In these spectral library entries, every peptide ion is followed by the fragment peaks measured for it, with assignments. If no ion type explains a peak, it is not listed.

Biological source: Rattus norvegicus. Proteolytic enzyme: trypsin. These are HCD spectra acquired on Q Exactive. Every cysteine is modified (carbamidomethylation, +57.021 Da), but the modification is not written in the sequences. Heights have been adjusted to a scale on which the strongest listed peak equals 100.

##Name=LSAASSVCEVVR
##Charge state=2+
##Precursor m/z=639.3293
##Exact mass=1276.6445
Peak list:
143.08 7% = AA internal
159.08 14% = SA internal
173.13 20% = a2
175.12 19% = y1
183.11 49% = b2-H2O
201.12 23% = b2
230.11 16% = SAA internal
254.15 47% = b3-H2O
272.16 26% = b3
274.19 7% = y2
373.25 7% = y3
502.30 10% = y4
662.33 52% = y5
761.39 22% = y6
848.43 50% = y7
935.46 100% = y8
1006.50 53% = y9
1077.53 36% = y10
$$$$
Confidence: 99%

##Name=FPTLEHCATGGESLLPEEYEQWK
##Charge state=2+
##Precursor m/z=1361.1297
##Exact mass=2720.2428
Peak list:
159.09 8% = imm. W
333.19 23% = y2
356.15 11% = PEE internal
443.24 9% = y3-H2O
444.22 11% = y3-NH3
461.25 16% = y3
590.29 17% = y4
648.25 9% = PEEYE internal
725.36 17% = b6
753.36 17% = y5
776.31 17% = PEEYEQ internal
882.39 12% = y6
885.39 10% = b7
886.39 10% = b7+i
956.43 12% = b8
1108.49 100% = y8
1221.57 14% = y9
1387.59 8% = b13
1500.68 12% = b14
1613.76 46% = b15
1614.76 81% = b15+i
$$$$
Confidence: 99%